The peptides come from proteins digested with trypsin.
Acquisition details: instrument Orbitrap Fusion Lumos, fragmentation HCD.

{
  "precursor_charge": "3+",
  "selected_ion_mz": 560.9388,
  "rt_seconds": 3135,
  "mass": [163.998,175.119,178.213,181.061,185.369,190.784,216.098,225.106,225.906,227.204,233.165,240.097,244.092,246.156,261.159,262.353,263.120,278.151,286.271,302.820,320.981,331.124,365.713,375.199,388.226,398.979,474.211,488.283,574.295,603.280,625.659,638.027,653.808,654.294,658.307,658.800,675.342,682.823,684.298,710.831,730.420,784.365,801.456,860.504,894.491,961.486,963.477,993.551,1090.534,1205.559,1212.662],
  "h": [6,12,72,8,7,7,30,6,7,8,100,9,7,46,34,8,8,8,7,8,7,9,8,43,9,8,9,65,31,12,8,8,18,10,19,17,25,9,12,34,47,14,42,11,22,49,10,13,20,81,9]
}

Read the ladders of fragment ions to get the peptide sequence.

Precursor (3+) at m/z 560.9388: neutral mass 1679.795 Da.

y series read C-terminus first; origin at water plus a proton (19.018):
y1 175.119: +156.101 = R
y2 246.156: +71.037 = A
y3 375.199: +129.043 = E
y4 488.283: +113.084 = L/I
y(n) 730.420: +242.137 = a gap that could be E + L/I, or K + N
y(n) 801.456: +71.036 = A
y(n) 961.486: +160.030 = C(+57.02)
y(n) 1090.534: +129.048 = E
y(n) 1205.559: +115.025 = D
MH+ - last y ion: 475.24 = a gap that this step does not resolve

Combined: [475.24]DEC[Carbamidomethyl]A[242.137]LEAR. These steps give only the mass of each gap. Read L as L or I.

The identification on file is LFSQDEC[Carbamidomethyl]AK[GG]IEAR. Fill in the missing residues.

Gap 475.24 -> LFSQ (475.243)
Gap 242.137 -> K[GG] (242.138)
Whole peptide: calculated 1679.794 Da, measured 1679.795.

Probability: 0.99
Fragment matches: 175.119 [y1]; 216.098 [SQ internal]; 233.165 [a2]; 244.092 [QD internal]; 246.156 [y2]; 261.159 [b2]; 331.124 [SQD internal]; 365.713 [y5++]; 375.199 [y3]; 474.211 [C[Carbamidomethyl]AK[GG] internal]; 488.283 [y4]; 603.280 [y9++]; 653.808 [b10++]; 658.307 [y10-H2O++]; 658.800 [y10-NH3++]; 710.831 [y11++]; 730.420 [y5]; 784.365 [y12++]; 801.456 [y6]; 961.486 [y7]; 1090.534 [y8]; 1205.559 [y9]